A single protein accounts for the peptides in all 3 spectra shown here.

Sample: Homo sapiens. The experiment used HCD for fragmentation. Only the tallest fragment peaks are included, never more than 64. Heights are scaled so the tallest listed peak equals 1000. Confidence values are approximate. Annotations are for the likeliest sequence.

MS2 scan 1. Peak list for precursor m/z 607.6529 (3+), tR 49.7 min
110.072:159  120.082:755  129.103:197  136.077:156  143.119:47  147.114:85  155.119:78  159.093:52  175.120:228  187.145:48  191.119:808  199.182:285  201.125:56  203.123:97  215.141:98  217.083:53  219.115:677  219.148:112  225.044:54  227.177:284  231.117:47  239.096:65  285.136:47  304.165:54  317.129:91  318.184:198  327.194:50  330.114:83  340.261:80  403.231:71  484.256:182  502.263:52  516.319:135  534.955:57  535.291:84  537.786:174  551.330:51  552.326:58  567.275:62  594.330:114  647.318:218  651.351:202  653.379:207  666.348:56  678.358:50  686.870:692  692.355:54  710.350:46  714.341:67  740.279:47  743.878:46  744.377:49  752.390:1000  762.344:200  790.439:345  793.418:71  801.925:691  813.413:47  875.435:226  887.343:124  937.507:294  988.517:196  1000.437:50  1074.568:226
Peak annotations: y1 175.120 | y2 304.165 | y3 403.231 | y4 516.319 | y5 653.379 | y5(2+) 327.194 | y6 790.439 | y7 937.507 | y8 1074.568 | y8(2+) 537.786 | y9(2+) 594.330 | y10(2+) 651.351 | y11(2+) 686.870 | y12(2+) 752.390 | y13(2+) 801.925 | y13(3+) 534.955 | b2 219.115 | b3 318.184 | y11-NH3(2+) 678.358 | y12-NH3(2+) 743.878 | y13-NH3(2+) 793.418 | a2 191.119 | int VM-CO 203.123 | int VM 231.117 | int HF 285.136 | int MAN 317.129 | immonium H 110.072 | immonium F 120.082 | y13(3+) M+1 535.291 | y12-NH3(2+) M+1 744.377
Rank 1: AFVMANLHFHHLVER, probability 0.99

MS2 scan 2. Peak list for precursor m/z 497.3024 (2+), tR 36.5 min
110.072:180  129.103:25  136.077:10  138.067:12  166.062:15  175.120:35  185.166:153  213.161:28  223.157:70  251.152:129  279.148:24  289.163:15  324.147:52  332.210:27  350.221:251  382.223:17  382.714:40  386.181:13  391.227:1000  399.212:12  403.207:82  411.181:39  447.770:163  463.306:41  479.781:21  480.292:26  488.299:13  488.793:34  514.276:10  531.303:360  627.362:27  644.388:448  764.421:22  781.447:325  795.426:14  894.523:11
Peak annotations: y1 175.120 | y2 289.163 | y3 403.207 | y4 531.303 | y5 644.388 | y6 781.447 | y6(2+) 391.227 | y7(2+) 447.770 | b2 213.161 | b3 350.221 | b4 463.306 | y3-NH3 386.181 | y4-NH3 514.276 | y5-NH3 627.362 | y6-NH3 764.421 | y6-NH3(2+) 382.714 | b3-H2O 332.210 | a2 185.166 | parent-H2O(2+) 488.299 | parent-NH3(2+) 488.793 | int IH-CO 223.157 | int IH 251.152 | immonium H 110.072
Rank 1: VIHLKNNR, probability 0.99

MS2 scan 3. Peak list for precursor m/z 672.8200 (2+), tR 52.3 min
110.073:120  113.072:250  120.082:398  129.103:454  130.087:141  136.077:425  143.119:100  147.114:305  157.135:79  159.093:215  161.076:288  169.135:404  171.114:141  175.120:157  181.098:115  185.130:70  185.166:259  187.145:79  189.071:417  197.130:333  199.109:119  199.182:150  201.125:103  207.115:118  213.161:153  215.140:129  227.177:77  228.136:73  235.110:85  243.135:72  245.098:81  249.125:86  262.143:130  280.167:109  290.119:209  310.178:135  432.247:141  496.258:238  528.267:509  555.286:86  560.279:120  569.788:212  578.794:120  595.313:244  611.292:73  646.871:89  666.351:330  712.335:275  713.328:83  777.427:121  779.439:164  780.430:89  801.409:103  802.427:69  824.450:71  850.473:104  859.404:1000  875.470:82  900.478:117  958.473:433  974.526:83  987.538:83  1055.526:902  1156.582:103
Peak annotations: y1 147.114 | y2 310.178 | y3 496.258 | y4 611.292 | y5 712.335 | y6 859.404 | y7 958.473 | y8 1055.526 | y8(2+) 528.267 | y9 1156.582 | y9(2+) 578.794 | b2 189.071 | b3 290.119 | y1-H2O 129.103 | y1-NH3 130.087 | y9-H2O(2+) 569.788 | a2 161.076 | int PV-CO 169.135 | int TP-CO 171.114 | int TP-H2O 181.098 | int PV 197.130 | int TP 199.109 | int FT 249.125 | int PVFTD 560.279 | immonium F 120.082 | immonium Y 136.077 | immonium W 159.093
Rank 1: GMTPVFTDWYK, probability 0.99

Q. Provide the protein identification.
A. F-box only protein 15 (FBXO15, Q8NCQ5).

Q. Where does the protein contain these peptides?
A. GMTPVFTDWYK (246-256), AFVMANLHFHHLVER (310-324), VIHLKNNR (391-398).

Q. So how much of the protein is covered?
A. 7% of the sequence (34 out of 510 residues).